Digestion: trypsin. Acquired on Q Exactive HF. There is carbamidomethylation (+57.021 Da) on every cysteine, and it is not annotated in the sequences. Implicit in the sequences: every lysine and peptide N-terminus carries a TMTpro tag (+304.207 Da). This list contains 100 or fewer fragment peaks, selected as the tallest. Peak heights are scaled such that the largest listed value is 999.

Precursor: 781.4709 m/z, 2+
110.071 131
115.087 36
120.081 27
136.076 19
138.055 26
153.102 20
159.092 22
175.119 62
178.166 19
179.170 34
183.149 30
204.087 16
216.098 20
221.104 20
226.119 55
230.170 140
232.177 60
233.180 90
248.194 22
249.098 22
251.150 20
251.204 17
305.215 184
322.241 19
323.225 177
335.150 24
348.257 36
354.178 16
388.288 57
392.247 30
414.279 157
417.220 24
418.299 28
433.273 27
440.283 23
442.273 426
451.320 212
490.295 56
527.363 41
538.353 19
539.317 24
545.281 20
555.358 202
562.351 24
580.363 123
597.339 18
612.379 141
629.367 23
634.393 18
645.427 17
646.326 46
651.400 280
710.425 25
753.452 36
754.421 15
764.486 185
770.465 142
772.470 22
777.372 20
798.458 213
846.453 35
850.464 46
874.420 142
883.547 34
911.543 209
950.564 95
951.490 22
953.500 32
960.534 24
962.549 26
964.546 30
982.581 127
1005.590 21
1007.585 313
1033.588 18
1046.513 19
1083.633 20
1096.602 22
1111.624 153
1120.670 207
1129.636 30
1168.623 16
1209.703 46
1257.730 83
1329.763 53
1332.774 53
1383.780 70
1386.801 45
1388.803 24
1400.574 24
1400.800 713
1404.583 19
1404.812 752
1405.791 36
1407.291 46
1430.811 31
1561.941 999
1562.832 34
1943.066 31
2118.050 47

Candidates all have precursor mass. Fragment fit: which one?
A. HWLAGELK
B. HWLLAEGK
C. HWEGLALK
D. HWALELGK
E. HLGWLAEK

Pick E, HLGWLAEK. Matched b and y ions stand at 4 for A, 4 for B, 4 for C, 4 for D and 14 for E.

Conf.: high
Marked peaks:
ion	m/z
immonium H	110.071
immonium W	159.092
tag ion	305.215
a1+	414.279
b1+	442.273
y1+	451.320
a2+	527.363
b2+	555.358
y2-H2O+	562.351
y2+	580.363
b3+	612.379
y3+	651.400
y4+	764.486
a4+	770.465
p-H2O++	772.470
b4+	798.458
a5+	883.547
b5+	911.543
y5+	950.564
b6+	982.581
y6+	1007.585
a7+	1083.633
b7+	1111.624
y7+	1120.670
p+	1561.941